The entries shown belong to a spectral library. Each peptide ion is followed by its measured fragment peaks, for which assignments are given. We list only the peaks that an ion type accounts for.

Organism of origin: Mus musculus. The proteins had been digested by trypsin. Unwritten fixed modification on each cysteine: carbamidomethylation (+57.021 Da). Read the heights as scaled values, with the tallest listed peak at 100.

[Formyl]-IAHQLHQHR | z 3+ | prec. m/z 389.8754
101.072 6 immonium Q
110.072 100 immonium H
114.091 12 a1+
158.092 8 y1-NH3+
175.119 79 y1+
195.113 8 b2-H2O+
289.151 8 y4++
312.177 15 y2+
319.170 15 y7+++
342.851 6 y8+++
350.183 6 b3+
401.212 13 y6-NH3++
422.224 7 y3-H2O+
440.234 23 y3+
460.233 6 b4-H2O+
478.247 30 b4+
513.773 6 y8++
577.296 12 y4+
591.326 7 b5+
690.380 10 y5+
818.435 8 y6+
Reliability: good, 90%

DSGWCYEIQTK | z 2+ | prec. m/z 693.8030
129.102 22 y1-H2O+
130.086 7 y1-NH3+
133.043 10 immonium C(cam)
136.076 11 immonium Y
147.113 13 y1+
159.092 100 immonium W
175.071 13 a2+
185.056 13 b2-H2O+
203.066 7 b2+
216.113 17 internal-GW-CO
230.150 6 y2-H2O+
242.077 16 b3-H2O+
242.150 4 internal-IQ
244.108 16 internal-GW
248.160 20 y2+
293.112 6 internal-YE
296.106 7 internal-CY-CO
324.103 7 internal-CY
358.208 14 y3-H2O+
359.192 17 y3-NH3+
376.219 18 y3+
418.172 15 a4+
446.166 8 b4+
453.143 19 internal-CYE
489.303 22 y4+
566.227 7 internal-CYEI
618.346 19 y5+
781.408 41 y6+
924.414 6 y7-NH3+
941.439 65 y7+
1127.524 5 y8+
1184.543 7 y9+
Reliability: firm, 99%